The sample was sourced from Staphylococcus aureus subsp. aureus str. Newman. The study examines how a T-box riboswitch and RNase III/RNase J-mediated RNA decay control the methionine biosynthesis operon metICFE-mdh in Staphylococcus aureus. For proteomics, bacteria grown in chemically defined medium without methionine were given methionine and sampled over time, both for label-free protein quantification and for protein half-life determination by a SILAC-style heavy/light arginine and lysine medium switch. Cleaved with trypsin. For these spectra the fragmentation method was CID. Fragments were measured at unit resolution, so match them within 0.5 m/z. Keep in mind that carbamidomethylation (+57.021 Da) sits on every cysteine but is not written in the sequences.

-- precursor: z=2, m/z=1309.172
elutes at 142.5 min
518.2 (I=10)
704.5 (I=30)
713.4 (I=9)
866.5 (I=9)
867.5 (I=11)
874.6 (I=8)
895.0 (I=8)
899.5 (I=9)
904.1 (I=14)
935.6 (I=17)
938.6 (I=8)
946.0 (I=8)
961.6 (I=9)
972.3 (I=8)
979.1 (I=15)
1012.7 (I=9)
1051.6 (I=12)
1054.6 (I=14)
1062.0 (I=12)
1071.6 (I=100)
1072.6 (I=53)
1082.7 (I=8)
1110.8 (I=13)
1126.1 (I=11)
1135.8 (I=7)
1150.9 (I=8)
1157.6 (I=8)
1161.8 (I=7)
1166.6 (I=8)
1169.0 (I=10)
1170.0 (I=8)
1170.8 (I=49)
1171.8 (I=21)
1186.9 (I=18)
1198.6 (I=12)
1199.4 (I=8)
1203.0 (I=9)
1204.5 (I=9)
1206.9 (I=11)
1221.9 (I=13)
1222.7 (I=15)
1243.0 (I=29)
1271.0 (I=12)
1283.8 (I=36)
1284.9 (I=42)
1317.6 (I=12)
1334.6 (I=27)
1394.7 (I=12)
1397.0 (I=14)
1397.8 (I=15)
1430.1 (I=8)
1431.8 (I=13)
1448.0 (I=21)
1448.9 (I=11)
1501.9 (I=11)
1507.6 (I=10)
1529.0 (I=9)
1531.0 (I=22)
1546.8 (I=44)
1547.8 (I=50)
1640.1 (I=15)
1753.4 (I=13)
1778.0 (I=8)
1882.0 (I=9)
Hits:
1) M(ox)SQVFQEINQIIVK(+8)PLDEIYAD	90%
Theoretical neutral mass: 2616.3237 Da
Cleavages seen: 7 of 21
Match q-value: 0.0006
From protein: UPF0342 protein NWMN_1737 (NWMN_1737, A6QI27)
Species: Staphylococcus aureus
Order taken from the database: M1-E7, I8-Q10, P15-A21
Matched peaks:
518.2 (I=10) <unassigned>
704.5 (I=30) <unassigned>
713.4 (I=9) <unassigned>
866.5 (I=9) <b7>
867.5 (I=11) <unassigned>
874.6 (I=8) <unassigned>
895.0 (I=8) <unassigned>
899.5 (I=9) <unassigned>
904.1 (I=14) <unassigned>
935.6 (I=17) <y8>
938.6 (I=8) <unassigned>
946.0 (I=8) <unassigned>
961.6 (I=9) <b8-H2O>
972.3 (I=8) <unassigned>
979.1 (I=15) <unassigned>
1012.7 (I=9) <unassigned>
1051.6 (I=12) <unassigned>
1054.6 (I=14) <y9-NH3>
1062.0 (I=12) <unassigned>
1071.6 (I=100) <y9>
1072.6 (I=53) <y9+i>
1082.7 (I=8) <unassigned>
1110.8 (I=13) <unassigned>
1126.1 (I=11) <unassigned>
1135.8 (I=7) <unassigned>
1150.9 (I=8) <unassigned>
1157.6 (I=8) <unassigned>
1161.8 (I=7) <unassigned>
1166.6 (I=8) <unassigned>
1169.0 (I=10) <unassigned>
1170.0 (I=8) <unassigned>
1170.8 (I=49) <y10>
1171.8 (I=21) <y10+i>
1186.9 (I=18) <unassigned>
1198.6 (I=12) <unassigned>
1199.4 (I=8) <unassigned>
1203.0 (I=9) <unassigned>
1204.5 (I=9) <b10-NH3>
1206.9 (I=11) <unassigned>
1221.9 (I=13) <b10>
1222.7 (I=15) <unassigned>
1243.0 (I=29) <b21^2>
1271.0 (I=12) <unassigned>
1283.8 (I=36) <y11>
1284.9 (I=42) <unassigned>
1317.6 (I=12) <b11-NH3>
1334.6 (I=27) <b11>
1394.7 (I=12) <unassigned>
1397.0 (I=14) <y12>
1397.8 (I=15) <unassigned>
1430.1 (I=8) <unassigned>
1431.8 (I=13) <unassigned>
1448.0 (I=21) <b12>
1448.9 (I=11) <b12+i>
1501.9 (I=11) <unassigned>
1507.6 (I=10) <unassigned>
1529.0 (I=9) <b13-H2O>
1531.0 (I=22) <unassigned>
1546.8 (I=44) <b13>
1547.8 (I=50) <b13+i>
1640.1 (I=15) <unassigned>
1753.4 (I=13) <unassigned>
1778.0 (I=8) <unassigned>
1882.0 (I=9) <unassigned>